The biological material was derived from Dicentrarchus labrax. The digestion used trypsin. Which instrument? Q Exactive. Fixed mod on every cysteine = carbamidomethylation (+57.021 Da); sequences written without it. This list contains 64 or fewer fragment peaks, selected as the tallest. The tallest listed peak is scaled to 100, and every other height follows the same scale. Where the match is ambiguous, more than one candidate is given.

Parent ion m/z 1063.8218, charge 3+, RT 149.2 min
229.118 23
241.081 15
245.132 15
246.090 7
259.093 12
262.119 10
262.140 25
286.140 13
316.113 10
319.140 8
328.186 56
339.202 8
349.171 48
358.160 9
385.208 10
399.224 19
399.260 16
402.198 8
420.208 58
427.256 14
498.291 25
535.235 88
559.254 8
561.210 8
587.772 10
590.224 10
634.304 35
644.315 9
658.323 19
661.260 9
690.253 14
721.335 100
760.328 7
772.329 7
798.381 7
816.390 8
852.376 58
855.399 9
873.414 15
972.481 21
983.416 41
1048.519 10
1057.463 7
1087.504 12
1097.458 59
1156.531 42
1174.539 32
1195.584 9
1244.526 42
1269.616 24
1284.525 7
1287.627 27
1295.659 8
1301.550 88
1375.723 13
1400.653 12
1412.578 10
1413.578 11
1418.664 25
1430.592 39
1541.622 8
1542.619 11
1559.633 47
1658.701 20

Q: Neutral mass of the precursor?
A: 3188.444 Da, where the mass equals 3 times (m/z − 1.00728).

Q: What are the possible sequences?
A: VLDVACGTGVDSIMLVEEGFNMMSVDASDK
Match confidence: 0.99
Could also be: -

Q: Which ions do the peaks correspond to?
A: 229.118 = internal LD; 241.081 = internal EE-H2O; 245.132 = internal IM; 246.090 = internal NM; 259.093 = internal EE; 262.119 = internal FN; 262.140 = y2; 286.140 = internal DVA; 316.113 = internal EEG; 319.140 = internal GFN; 328.186 = b3; 349.171 = y3; 358.160 = internal VEE; 399.224 = internal LDVA; 399.260 = a4; 402.198 = y4-H2O; 420.208 = y4; 427.256 = b4; 498.291 = b5; 535.235 = y5; 634.304 = y6; 658.323 = b6; 721.335 = y7; 798.381 = b8-H2O; 816.390 = b8; 852.376 = y8; 855.399 = b9-H2O; 873.414 = b9; 972.481 = b10; 983.416 = y9; 1087.504 = b11; 1097.458 = y10; 1156.531 = b12-H2O; 1174.539 = b12; 1244.526 = y11; 1269.616 = b13-H2O; 1284.525 = y12-NH3; 1287.627 = b13; 1301.550 = y12; 1400.653 = b14-H2O; 1412.578 = y13-H2O; 1413.578 = y13-H2O isotope; 1418.664 = b14; 1430.592 = y13; 1541.622 = y14-H2O; 1542.619 = y14-NH3; 1559.633 = y14; 1658.701 = y15

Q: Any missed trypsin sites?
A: Zero.